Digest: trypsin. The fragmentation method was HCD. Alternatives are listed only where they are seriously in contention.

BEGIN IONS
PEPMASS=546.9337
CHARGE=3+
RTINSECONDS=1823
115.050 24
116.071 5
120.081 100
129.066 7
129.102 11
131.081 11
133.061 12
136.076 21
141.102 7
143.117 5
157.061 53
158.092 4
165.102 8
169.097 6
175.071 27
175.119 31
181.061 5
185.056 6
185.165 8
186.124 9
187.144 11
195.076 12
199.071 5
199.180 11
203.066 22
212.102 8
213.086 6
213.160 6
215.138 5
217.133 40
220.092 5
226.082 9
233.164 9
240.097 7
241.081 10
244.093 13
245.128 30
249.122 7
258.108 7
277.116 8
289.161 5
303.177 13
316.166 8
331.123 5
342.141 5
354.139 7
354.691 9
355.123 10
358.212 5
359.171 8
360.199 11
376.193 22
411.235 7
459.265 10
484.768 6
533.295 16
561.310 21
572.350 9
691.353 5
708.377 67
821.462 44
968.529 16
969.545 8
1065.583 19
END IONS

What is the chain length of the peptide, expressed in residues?
A total of 13 residues.

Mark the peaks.
y1 (175.12) | y2 (289.16) | y3 (376.19) | y4 (561.31) | y5 (708.38) | y5(2+) (354.69) | y6 (821.46) | y6(2+) (411.24) | y7 (968.53) | y7(2+) (484.77) | y8 (1065.58) | y8(2+) (533.30) | b2 (203.07) | b3 (331.12) | y1-NH3 (158.09) | y3-NH3 (359.17) | y5-NH3 (691.35) | b2-H2O (185.06) | a2 (175.07) | NP internal (212.10) | PF-CO internal (217.13) | QE-H2O internal (240.10) | DQ internal (244.09) | PF internal (245.13) | QE internal (258.11) | PFI internal (358.21) | imm F (120.08)

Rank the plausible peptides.
SDQENPFIFK(cam)SNR
Chance of being right: 90%
Could also be: n/a

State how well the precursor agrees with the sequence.
Theoretical m/z 546.9339; mass error -0.3 ppm.

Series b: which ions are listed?
b2 and b3.

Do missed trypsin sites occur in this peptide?
No, none.